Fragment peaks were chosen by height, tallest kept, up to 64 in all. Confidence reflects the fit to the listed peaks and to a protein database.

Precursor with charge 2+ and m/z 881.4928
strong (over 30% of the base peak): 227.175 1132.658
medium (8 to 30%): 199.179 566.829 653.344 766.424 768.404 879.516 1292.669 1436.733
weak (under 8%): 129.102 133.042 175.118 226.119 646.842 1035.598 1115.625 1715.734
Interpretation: LLVGSC(cam)PGVIINHQVR
Reliability: firm
Modifications: carbamidomethylation on C6 | Molecular formula: C77H132N24O21S | Monoisotopic mass: 1760.9720 Da | Error: -0.5 ppm | Intensity explained: 96% | Bond coverage: 9 of 15 | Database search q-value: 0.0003 | Organism: Mus musculus
Fragment annotation: 1132.658 = y10+, 227.175 = b2+, 879.516 = y7+, 1436.733 = y13+, 653.344 = y5+, 199.179 = a2+, 766.424 = y6+, 566.829 = y10++, 1292.669 = y11+, 768.404 = y14++, 175.118 = y1+, 1115.625 = y10-NH3+, 133.042 = C(cam) immonium, 1035.598 = y9+, 646.842 = y11++

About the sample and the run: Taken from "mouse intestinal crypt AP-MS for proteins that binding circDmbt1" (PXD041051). The sample was sourced from Mus musculus. This study looks for mouse intestinal crypt proteins that bind the circular RNA circDmbt1. Crypt protein extracts were pulled down with a biotin-labelled circDmbt1 probe or a control probe and analysed by mass spectrometry. Recorded for this sample: material: intestinal crypt protein extract; treatment: control RNA probe pull-down; extract: biotin RNA probe pull-down eluate. Digestion: trypsin. The measurements used Q Exactive as the mass spectrometer and HCD for fragmentation.